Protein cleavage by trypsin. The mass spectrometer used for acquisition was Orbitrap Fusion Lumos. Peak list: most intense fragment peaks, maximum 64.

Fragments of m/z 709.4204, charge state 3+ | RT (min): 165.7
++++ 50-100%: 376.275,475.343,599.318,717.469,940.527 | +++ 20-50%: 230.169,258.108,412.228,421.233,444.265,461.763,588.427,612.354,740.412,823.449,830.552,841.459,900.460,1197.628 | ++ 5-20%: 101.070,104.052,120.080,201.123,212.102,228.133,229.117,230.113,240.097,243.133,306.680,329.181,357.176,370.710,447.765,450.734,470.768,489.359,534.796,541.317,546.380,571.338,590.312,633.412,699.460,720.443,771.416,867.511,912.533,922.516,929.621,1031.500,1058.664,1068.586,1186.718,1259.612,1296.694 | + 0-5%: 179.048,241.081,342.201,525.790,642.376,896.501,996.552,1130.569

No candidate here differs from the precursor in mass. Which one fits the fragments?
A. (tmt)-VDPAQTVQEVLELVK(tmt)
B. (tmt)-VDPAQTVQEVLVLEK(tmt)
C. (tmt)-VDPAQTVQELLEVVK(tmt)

A. Count of matched b and y ions: 17 for A, 15 for B and 13 for C.

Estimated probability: 0.99
Peak assignments: imm(Q) at 101.070, int TV at 201.123, int QT-18 at 212.102, int VQ at 228.133, int EV at 229.117, int QT at 230.113, tag ion at 230.169, int QE-18 at 240.097, int LE at 243.133, int QE at 258.108, int QTV at 329.181, int EVL at 342.201, int VQE at 357.176, y1 at 376.275, b2 at 444.265, y2 at 475.343, b3 at 541.317, y3 at 588.427, b4 at 612.354, y4-18 at 699.460, y4 at 717.469, b5 at 740.412, b6-18 at 823.449, y5 at 830.552, b6 at 841.459, a7 at 912.533, b7-18 at 922.516, y6 at 929.621, b7 at 940.527, y7 at 1058.664, b8 at 1068.586, y8 at 1186.718, b9 at 1197.628, b10 at 1296.694